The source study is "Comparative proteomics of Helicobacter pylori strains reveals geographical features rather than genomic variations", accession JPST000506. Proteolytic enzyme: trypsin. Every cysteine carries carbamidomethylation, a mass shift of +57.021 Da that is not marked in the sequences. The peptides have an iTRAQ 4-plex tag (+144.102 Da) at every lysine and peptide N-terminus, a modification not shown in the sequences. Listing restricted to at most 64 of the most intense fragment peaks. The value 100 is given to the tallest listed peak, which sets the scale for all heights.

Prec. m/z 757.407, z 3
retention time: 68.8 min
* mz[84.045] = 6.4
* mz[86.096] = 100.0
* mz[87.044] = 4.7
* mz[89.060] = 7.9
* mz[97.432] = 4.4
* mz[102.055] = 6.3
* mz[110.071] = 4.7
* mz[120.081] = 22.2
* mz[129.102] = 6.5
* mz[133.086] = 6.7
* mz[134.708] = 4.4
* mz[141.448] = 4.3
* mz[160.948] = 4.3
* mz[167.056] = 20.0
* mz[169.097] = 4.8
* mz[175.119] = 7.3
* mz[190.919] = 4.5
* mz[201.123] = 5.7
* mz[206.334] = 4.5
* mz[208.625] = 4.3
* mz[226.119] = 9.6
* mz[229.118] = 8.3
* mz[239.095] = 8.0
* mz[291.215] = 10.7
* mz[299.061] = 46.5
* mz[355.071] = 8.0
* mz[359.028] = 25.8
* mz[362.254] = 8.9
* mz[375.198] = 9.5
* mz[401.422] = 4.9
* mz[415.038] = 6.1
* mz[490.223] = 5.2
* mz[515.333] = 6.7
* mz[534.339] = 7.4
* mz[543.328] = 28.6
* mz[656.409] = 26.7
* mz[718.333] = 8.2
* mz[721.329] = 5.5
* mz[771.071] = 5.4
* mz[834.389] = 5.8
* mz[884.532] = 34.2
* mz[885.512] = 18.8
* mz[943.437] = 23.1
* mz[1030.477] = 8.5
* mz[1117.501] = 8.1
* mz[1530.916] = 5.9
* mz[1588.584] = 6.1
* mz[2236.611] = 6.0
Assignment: IDGILLDLGVSSPQLDDAER
Estimated confidence: near certain, 99%
Modifications: only the fixed ones | Elemental formula: C95[13C]3H164N25[15N]O35 | Calculated monoisotopic mass: 2269.1923 Da | Matched intensity: 51% | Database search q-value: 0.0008 | Precursor neutral mass: 2269.199 Da | Order not fixed by the main ion series: I1-I4, L6-D7, L8-V10, P13-Q14, L15-D16, A18-E19
Explained peaks:
- 86.10: immonium L/I
- 884.53: b7
- 543.33: b4
- 656.41: b5
- 943.44: y8
- 226.12: internal PQ
- 375.20: y3
- 1030.48: y9
- 229.12: internal LD
- 718.33: y6
- 1117.50: y10
- 175.12: y1
- 515.33: a4
- 84.05: immonium E-H2O
- 102.06: immonium E
- 201.12: internal LD-CO
- 490.22: y4